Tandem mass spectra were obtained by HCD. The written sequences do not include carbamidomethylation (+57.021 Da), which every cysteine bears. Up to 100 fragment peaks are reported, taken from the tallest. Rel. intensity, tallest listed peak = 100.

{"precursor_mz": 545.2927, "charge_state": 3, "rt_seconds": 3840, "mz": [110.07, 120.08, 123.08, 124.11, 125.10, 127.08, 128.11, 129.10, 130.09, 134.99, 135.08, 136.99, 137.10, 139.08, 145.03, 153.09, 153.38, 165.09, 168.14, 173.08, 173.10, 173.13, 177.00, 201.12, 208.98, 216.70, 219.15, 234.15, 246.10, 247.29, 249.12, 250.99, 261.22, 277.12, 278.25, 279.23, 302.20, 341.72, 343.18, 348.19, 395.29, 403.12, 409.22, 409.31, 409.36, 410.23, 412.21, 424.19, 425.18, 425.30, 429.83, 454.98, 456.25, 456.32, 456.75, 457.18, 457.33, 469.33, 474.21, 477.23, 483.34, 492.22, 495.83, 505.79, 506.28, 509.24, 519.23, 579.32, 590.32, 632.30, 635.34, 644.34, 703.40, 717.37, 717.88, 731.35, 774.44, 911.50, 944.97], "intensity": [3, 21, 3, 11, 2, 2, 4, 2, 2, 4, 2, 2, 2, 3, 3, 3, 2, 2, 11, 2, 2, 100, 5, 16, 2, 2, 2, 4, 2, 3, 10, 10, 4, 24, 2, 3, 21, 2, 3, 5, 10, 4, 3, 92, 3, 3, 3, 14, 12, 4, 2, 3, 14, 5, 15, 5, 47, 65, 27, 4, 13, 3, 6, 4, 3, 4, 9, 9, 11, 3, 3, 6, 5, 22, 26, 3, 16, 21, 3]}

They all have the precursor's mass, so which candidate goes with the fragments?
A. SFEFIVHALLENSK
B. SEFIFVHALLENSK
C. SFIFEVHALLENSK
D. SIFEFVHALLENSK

Selected: D, SIFEFVHALLENSK.

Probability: 0.99
Identified fragments: 110.07 imm. H, 120.08 imm. F, 129.10 y1-H2O, 130.09 y1-NH3, 173.13 a2, 201.12 b2, 234.15 y2, 348.19 b3, 424.19 internal FEF, 456.25 y8(2+), 456.75 y8(2+) iso1, 477.23 b4, 505.79 y9(2+), 579.32 b10(2+), 590.32 y5, 703.40 y6, 717.37 y12(2+), 717.88 y12(2+) iso1, 774.44 y7, 911.50 y8